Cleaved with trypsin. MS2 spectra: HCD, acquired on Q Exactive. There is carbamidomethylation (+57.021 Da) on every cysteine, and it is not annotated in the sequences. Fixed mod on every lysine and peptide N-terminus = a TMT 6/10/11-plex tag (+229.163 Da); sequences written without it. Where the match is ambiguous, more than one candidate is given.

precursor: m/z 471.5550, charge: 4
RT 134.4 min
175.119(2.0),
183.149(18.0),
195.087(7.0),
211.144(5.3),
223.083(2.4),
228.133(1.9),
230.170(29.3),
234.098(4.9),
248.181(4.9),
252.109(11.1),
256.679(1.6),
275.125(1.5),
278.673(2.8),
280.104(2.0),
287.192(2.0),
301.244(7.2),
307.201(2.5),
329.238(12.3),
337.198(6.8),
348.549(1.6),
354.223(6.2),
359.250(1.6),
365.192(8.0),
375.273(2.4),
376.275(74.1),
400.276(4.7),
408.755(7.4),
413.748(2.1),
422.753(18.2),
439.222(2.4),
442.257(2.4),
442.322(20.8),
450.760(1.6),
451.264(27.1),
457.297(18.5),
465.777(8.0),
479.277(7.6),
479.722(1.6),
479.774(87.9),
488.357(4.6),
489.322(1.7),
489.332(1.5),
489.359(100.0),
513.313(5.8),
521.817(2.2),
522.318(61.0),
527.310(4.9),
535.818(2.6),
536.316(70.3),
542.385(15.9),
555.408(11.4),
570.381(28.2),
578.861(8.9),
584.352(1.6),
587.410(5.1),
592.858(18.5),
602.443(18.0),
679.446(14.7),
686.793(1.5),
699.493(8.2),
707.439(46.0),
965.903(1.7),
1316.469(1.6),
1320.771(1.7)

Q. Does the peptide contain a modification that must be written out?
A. No, none.

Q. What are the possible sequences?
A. GIGIHHGGLLPILK
Estimated probability: 99%
Not ruled out: none found

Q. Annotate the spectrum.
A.
internal LP-CO 183.149
internal HG 195.087
internal LP 211.144
internal GGL 228.133
intact tag 230.170
internal HGG 252.109
internal HH 275.125
b1 287.192
b5++ 354.223
y1-NH3 359.250
internal HGGL 365.192
y1 376.275
b2 400.276
b6-H2O++ 413.748
b6++ 422.753
b7-H2O++ 442.257
b7++ 451.264
b3 457.297
b8++ 479.774
y2 489.359
b9-H2O++ 527.310
b9++ 536.316
a4 542.385
b4 570.381
b10++ 592.858
y3 602.443
a5 679.446
y4 699.493
b5 707.439

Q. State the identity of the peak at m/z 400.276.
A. m/z 400.276 is b2: the first 2 residues (GI), charge 1+.

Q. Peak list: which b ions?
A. b1, b2, b3, b4, b5, b6, b7, b8, b9 and b10.

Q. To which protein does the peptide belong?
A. Exosome RNA helicase MTR4 (MTREX, P42285), residues 451 to 464.

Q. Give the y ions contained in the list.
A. y1, y2, y3 and y4.